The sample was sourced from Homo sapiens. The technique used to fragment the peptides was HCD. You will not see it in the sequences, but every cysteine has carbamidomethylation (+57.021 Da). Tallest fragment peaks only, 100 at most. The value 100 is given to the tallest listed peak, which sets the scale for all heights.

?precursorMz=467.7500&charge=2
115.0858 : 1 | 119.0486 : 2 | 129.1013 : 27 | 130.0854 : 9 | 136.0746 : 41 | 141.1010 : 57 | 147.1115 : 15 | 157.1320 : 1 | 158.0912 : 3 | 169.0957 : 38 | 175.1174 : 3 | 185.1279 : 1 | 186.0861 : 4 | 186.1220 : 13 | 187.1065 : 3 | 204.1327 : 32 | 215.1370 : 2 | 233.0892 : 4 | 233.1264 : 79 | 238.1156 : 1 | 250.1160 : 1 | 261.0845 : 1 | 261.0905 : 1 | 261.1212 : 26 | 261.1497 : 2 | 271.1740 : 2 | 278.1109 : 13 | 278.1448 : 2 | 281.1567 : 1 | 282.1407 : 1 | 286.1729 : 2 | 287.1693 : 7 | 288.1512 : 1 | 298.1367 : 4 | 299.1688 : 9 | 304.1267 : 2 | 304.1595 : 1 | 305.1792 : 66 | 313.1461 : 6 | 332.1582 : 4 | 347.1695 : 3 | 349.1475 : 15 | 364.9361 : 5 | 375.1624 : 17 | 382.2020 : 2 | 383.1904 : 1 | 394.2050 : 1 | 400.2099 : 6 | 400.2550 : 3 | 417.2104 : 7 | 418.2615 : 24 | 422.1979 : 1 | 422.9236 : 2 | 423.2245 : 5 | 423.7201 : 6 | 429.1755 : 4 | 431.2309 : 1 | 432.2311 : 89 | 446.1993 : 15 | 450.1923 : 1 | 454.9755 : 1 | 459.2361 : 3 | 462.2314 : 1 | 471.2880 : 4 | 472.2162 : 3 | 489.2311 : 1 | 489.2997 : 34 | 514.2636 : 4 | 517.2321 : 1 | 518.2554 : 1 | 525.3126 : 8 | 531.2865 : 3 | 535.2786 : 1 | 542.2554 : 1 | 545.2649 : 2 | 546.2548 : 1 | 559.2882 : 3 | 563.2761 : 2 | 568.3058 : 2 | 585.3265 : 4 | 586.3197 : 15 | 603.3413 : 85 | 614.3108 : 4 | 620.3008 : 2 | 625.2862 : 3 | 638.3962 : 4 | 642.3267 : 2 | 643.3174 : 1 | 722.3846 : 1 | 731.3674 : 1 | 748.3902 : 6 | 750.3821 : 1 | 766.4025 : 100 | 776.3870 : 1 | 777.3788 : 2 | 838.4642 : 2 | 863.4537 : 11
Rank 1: APYNALTGK
Assignment confidence: secure
Modified residues: none
Monoisotopic mass: 933.4920 Da
Share of listed intensity explained: 88%
Cleavages seen: 8 of 8
Organism: Homo sapiens
Peak assignments: 147.11 is y1 +K, 204.13 is y2 +G, 305.18 is y3 +T, 418.26 is y4 +L, 489.30 is y5 +A, 603.34 is y6 +N, 766.40 is y7 +Y, 863.45 is y8 +P, 432.23 is y8^2, 169.10 is b2 +AP, 332.16 is b3 +Y, 446.20 is b4 +N, 517.23 is b5 +A, 731.37 is b7 +LT, 129.10 is y1-H2O, 130.09 is y1-NH3, 186.12 is y2-H2O, 187.11 is y2-NH3, 287.17 is y3-H2O, 288.15 is y3-NH3, 400.26 is y4-H2O, 471.29 is y5-H2O, 585.33 is y6-H2O, 586.32 is y6-NH3, 748.39 is y7-H2O, 423.22 is y8-H2O^2, 423.72 is y8-NH3^2, 429.18 is b4-NH3, 141.10 is a2, 304.16 is a3, 459.24 is p-NH3^2, 157.13 is AL-CO internal, 158.09 is NA-CO internal, 185.13 is AL internal, 186.09 is NA internal, 215.14 is LT internal, 233.13 is PY-CO internal, 250.12 is YN-CO internal, 261.12 is PY internal, 278.11 is YN internal, 286.17 is ALT internal, 299.17 is NAL internal, 349.15 is YNA internal, 375.16 is PYN internal, 462.23 is YNAL internal, 136.07 is Imm-Y